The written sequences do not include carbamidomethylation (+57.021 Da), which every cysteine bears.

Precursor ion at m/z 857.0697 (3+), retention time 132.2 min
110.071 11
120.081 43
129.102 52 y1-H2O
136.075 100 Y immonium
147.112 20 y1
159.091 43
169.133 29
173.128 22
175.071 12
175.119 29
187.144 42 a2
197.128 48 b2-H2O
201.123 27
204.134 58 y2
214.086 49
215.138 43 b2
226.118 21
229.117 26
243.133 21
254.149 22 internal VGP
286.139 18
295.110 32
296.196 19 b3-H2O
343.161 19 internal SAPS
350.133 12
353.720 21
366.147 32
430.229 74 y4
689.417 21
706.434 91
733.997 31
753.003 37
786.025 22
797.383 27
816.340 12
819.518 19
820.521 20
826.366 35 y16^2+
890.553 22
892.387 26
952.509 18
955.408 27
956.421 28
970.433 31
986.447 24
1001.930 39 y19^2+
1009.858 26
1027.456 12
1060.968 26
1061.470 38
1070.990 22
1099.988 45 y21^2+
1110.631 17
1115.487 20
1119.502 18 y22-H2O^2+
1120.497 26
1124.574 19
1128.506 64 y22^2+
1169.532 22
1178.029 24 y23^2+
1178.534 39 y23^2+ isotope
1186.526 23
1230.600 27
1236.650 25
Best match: ITVGPVGYMPQSAPSMGVELSPEGK, carrying a calcium ion in place of two protons (+37.947 Da) at an undetermined site - possible, 40%

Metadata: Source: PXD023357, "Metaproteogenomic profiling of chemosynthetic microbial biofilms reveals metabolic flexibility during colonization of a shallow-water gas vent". Sample details: organism: microbial mat metagenome (Epsilon- and Gammaproteobacteria); material: filamentous microbial biofilm; setting: shallow-water marine gas vent, about 3 m depth; extract: total protein, Laemmli buffer and urea, in-gel trypsin digest; method: label-free nanoLC-MS/MS, C18, Q Exactive HF, data-dependent acquisition. Peptides were generated by digestion with trypsin.